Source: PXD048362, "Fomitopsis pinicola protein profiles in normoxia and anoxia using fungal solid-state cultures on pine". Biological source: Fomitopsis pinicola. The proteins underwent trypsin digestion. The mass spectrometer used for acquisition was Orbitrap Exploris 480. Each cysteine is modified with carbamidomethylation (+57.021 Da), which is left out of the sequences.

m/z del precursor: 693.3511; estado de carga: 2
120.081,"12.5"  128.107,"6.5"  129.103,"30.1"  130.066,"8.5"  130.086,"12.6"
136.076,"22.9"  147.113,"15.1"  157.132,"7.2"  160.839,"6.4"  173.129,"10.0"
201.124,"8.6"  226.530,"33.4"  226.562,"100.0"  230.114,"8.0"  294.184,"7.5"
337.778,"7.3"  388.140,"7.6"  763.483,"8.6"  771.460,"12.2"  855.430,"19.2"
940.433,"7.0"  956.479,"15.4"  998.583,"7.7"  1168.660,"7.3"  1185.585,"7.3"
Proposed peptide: VTTQTGEEVFFK (prob. 0.90)
Mods: none | Elemental formula: C63H96N14O21 | Monoisotopic mass: 1384.6874 Da | Precursor error: +0.1 ppm | Matched intensity: 36% | Bond coverage: 5 of 11 | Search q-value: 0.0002 | Precursor neutral mass: 1384.688 Da | Order not shown by the fragments: V1-T2, T3-Q4, G6-F10
Interpreted peaks: y1 at 147.113; y2 at 294.184; y7 at 855.430; y8 at 956.479; y10 at 1185.585; b2 at 201.124; y1-H2O at 129.103; y1-NH3 at 130.086; a2 at 173.129; imm F at 120.081